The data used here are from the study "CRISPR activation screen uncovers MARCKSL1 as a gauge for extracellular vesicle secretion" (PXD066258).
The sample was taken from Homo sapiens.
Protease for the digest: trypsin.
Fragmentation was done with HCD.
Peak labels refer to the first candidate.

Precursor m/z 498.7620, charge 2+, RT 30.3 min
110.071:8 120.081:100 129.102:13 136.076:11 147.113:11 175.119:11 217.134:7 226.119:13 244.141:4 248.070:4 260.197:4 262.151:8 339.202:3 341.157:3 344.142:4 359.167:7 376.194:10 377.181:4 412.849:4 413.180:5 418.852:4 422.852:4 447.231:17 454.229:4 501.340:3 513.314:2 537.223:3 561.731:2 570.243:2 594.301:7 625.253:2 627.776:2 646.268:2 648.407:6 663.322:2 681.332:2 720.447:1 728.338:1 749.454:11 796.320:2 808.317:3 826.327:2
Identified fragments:
147.113 y1 +K
260.197 y2 +L
501.340 y4 +QL
648.407 y5 +F
749.454 y6 +T
248.070 b2 +SC[Carbamidomethyl]
129.102 y1-H2O
377.181 internal TFQ
120.081 imm(F)
Peptide matches:
- SC[Carbamidomethyl]TFQLLK	99%
Modifications: carbamidomethylation on C2
Chemical formula: C44H73N11O13S
Calculated mass: 995.5110 Da
Explained intensity: 49%
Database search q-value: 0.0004
Protein's organism: Homo sapiens
Observed mass: 995.509 Da
Order taken from the database: S1-C2, Q5-L6